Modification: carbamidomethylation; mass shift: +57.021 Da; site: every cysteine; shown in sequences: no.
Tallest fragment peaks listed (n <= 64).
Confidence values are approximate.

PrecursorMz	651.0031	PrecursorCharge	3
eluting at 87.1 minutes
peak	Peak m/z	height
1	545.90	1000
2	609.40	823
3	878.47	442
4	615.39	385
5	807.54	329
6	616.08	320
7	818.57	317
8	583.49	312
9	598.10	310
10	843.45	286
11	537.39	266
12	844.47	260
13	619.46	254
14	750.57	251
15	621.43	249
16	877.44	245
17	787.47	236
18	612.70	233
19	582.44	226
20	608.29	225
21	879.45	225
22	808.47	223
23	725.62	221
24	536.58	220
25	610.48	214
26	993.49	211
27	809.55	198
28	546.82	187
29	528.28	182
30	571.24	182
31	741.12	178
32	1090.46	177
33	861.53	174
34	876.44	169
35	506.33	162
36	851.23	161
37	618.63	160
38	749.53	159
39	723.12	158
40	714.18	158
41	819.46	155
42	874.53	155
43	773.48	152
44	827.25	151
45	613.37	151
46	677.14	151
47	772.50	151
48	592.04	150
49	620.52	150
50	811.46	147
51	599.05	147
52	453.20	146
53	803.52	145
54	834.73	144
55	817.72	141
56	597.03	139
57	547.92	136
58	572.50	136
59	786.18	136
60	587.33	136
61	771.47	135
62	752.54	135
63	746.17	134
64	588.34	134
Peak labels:
y4: 506.33
y5 +D: 621.43
y6 +E: 750.57
y7 +G: 807.54
y8 +A: 878.47
y9 +D: 993.49
y10(2+) +P: 545.90
y11(2+) +F: 619.46
y14(2+) +HEK[Label:2H(4)]: 818.57
b4: 453.20
b5 +E: 582.44
b7 +K[Label:2H(4)]F: 861.53
y7+i: 808.47
y8+i: 879.45
Interpretation: DSLHEK[Label:2H(4)]FPDAGEDELLK[Label:2H(4)] (secure)
Modifications: a SILAC label on K6 and a SILAC label on K17
Molecular formula: C85H123[2H]8N21O31
Bond coverage: 11 of 16
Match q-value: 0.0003
Protein: Ras GTPase-activating-like protein IQGAP1 (IQGAP1, P46940)
Taxon: Homo sapiens
Observed mass: 1949.987 Da

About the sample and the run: Sample from Homo sapiens. Sample conditions: strain: RPE-1; material: cell lysate; extract: GFP nanotrap immunoprecipitation; silac channels: GFP (light), GFP-SNX3 (medium), GFP-SNX12 (heavy). Proteolytic enzyme: trypsin. The instrument in this experiment was LTQ Orbitrap Velos; ions were fragmented by CID. Fragments were measured at unit resolution, so match them within 0.5 m/z.